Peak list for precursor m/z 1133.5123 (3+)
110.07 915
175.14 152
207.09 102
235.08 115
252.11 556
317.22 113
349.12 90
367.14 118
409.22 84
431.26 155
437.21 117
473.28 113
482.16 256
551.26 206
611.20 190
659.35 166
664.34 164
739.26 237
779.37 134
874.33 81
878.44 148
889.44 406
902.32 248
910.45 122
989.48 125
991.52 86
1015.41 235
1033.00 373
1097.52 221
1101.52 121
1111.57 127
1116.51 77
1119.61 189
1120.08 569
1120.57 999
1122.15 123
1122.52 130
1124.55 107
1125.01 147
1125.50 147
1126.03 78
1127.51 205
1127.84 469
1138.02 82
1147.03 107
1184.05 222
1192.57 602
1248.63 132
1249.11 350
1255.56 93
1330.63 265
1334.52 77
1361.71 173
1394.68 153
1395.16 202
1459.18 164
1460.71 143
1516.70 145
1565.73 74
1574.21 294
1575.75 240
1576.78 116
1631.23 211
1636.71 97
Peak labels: y4 473.28, y6 659.35, y8 889.44, y10 1101.52, y10(2+) 551.26, y17(2+) 910.45, y19(2+) 989.48, y20(2+) 1033.00, y21(2+) 1097.52, y22(2+) 1192.57, y23(2+) 1249.11, y24(2+) 1330.63, y25(2+) 1394.68, y26(2+) 1459.18, y27(2+) 1516.70, y28(2+) 1574.21, y29(2+) 1631.23, b2 252.11, b3 367.14, b4 482.16, b5 611.20, b6 739.26, b7 902.32, b8 1015.41, b10 1334.52, b22(2+) 1255.56, y22-NH3(2+) 1184.05, b2-NH3 235.08, b3-H2O 349.12, a7 874.33, precursor-H2O(3+) 1127.51, precursor-NH3(3+) 1127.84, Imm-H 110.07
Top candidate: HNDDEQYIW(kyn)ESSAGGTFSIRPDTEGEQLGR
Reliability: 90%
PTMs: oxidation to kynurenine on W9 | Calculated mass: 3397.5083 Da | Error: +2.0 ppm | Stretches of unproven order: S12-A13, G14-R20, P21-D22, T23-E24, G25-E26, Q27-R30

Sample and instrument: The digest was prepared with trypsin. The spectra come from Q Exactive, and fragmentation was by HCD.